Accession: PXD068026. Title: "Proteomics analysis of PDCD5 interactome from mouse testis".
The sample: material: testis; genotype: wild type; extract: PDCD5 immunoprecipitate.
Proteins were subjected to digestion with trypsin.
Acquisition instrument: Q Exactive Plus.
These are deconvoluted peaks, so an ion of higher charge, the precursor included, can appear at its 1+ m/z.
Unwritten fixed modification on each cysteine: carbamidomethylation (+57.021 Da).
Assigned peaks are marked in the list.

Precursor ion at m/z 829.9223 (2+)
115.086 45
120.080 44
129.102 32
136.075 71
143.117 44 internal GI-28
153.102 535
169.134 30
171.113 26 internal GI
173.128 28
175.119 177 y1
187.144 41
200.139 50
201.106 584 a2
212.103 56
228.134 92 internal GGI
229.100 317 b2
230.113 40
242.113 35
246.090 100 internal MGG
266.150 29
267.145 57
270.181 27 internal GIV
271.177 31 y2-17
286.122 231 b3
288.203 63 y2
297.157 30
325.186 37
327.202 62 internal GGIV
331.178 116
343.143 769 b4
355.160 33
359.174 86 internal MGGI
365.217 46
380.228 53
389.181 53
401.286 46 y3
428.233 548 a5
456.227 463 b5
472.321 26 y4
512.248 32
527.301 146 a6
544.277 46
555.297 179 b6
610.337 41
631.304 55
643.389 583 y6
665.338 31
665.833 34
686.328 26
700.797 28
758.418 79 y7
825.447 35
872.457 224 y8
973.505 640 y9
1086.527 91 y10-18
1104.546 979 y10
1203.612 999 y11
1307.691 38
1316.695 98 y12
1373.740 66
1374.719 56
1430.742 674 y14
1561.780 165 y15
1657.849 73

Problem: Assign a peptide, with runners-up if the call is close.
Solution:
1) PMGGIVMTNDGNAILR, 0.99